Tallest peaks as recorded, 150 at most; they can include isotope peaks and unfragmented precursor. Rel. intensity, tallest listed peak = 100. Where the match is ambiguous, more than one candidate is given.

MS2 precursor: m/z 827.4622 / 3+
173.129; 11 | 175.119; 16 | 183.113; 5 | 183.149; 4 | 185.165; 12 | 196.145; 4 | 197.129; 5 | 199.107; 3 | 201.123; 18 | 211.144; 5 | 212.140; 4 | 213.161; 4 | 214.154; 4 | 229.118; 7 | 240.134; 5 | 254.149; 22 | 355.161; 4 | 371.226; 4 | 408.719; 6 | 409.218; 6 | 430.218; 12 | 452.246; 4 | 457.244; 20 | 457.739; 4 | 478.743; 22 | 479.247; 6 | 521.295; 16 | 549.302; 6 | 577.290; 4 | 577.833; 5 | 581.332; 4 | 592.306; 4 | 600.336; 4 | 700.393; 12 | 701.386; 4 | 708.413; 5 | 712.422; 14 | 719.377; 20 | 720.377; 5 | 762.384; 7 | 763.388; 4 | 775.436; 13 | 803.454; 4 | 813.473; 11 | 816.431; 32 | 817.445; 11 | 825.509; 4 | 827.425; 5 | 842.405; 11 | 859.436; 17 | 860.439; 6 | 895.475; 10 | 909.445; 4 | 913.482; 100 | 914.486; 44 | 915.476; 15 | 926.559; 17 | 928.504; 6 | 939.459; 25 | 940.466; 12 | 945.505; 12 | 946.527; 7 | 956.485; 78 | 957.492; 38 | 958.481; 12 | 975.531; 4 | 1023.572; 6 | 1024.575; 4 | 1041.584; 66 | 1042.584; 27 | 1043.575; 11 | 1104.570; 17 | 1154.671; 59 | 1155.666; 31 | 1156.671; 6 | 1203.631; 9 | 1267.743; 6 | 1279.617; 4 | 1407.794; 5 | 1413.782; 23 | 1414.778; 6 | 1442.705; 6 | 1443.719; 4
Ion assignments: y6+ (762.384), y7+ (859.436), y7++ (430.218), y8+ (956.485), y8++ (478.743), b2+ (201.123), b6+ (700.393), b7+ (813.473), b8+ (926.559), b9+ (1041.584), b9++ (521.295), b10+ (1154.671), b10++ (577.833), b11+ (1267.743), y7-NH3+ (842.405), y8-NH3+ (939.459), y17-H2O++ (946.527), b2-H2O+ (183.113), b9-H2O+ (1023.572), b13-H2O+ (1407.794), a2+ (173.129), internal-VP (197.129), internal-LD (229.118), internal-EIK (371.226), internal-PPPEK (549.302), y8++ M+1 (479.247), y6+ M+1 (763.388), y7+ M+1 (860.439), y8-NH3+ M+1 (940.466), y8+ M+1 (957.492), b9-H2O+ M+1 (1024.575), b9+ M+1 (1042.584), b10+ M+1 (1155.666), b10+ M+2 (1156.671)
Assignment: LSEIKEILDIIGTVPPPEKMSK[+43.0058]
ID confidence: outside chance
Other possibilities: LSEIKEILDIIGTVPPPEK[+43.0058]MSK - outside chance
These differ only in where the modification sits.
Observed mass: 2479.365 Da

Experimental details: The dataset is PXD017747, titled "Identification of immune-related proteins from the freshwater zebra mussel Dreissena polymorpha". In terms of species, the sample is from Dreissena polymorpha. Cleavage enzyme: trypsin. Instrument of acquisition: Q Exactive HF.